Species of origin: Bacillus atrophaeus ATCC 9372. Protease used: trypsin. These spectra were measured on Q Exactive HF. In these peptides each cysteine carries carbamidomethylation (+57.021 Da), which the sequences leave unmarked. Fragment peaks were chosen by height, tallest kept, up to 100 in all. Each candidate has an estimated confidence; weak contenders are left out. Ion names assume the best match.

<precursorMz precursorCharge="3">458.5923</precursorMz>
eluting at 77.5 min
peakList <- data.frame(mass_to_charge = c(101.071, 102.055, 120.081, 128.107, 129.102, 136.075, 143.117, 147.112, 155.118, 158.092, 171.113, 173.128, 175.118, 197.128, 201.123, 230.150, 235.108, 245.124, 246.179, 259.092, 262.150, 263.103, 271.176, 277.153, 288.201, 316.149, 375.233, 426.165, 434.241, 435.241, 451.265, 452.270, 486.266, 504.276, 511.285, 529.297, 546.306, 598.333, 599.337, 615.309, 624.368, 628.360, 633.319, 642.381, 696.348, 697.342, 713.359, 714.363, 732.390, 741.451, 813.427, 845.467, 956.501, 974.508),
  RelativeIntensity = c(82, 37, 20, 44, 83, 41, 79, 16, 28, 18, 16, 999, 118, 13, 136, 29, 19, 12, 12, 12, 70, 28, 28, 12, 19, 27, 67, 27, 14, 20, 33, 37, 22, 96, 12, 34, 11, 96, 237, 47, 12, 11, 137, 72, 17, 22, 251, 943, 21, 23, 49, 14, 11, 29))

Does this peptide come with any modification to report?
No, there is none to report.

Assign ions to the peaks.
175.118 → y1 +R
262.150 → y2 +S
375.233 → y3 +I
504.276 → y4 +E
633.319 → y5 +E
732.390 → y6 +V
845.467 → y7 +I
974.508 → y8 +E
171.113 → b2 +GL
529.297 → b5 +TKE
642.381 → b6 +I
741.451 → b7 +V
158.092 → y1-NH3
245.124 → y2-NH3
486.266 → y4-H2O
615.309 → y5-H2O
956.501 → y8-H2O
511.285 → b5-H2O
624.368 → b6-H2O
143.117 → a2
102.055 → imm(E)

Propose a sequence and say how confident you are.
GLTKEIVEEISR [firm, 99%]
Looks chimeric with: TVDFYLR, 2+, precursor 457.24. Ions: b2 201.123, y2 288.201, b3 316.149, y3 451.265, y4 598.333, y5 713.359